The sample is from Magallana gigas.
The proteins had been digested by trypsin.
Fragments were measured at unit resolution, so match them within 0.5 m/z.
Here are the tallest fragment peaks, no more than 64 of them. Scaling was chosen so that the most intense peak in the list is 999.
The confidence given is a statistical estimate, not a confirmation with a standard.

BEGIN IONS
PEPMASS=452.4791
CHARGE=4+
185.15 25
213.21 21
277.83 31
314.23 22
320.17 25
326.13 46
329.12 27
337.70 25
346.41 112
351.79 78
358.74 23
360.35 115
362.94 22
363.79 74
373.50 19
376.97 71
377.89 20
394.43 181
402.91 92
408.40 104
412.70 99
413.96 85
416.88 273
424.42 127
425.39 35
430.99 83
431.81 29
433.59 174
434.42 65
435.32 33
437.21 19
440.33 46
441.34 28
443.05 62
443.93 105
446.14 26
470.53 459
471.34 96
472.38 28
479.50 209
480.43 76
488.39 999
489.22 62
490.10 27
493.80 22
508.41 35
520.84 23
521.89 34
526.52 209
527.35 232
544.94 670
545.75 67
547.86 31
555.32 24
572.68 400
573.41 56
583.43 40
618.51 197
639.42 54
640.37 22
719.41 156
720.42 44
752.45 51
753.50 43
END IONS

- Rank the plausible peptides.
  KDLTNFIQMHYSPGR
How sure: 98%

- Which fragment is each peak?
  m/z 424.42: y7 2+
m/z 488.39: y8 2+
m/z 544.94: y9 2+
m/z 618.51: y10 2+
m/z 412.70: y10 3+
m/z 719.41: b6
m/z 360.35: b6 2+
m/z 416.88: b7 2+
m/z 720.42: b6 isotope

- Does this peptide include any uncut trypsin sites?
  1, on the C-terminal side of K1.

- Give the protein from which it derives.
  Mitochondrial-processing peptidase subunit beta (A0A8W8LKQ2), residues 209 to 223 (other genes whose proteins hold it: 5).

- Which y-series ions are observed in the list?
  y7, y8, y9 and y10.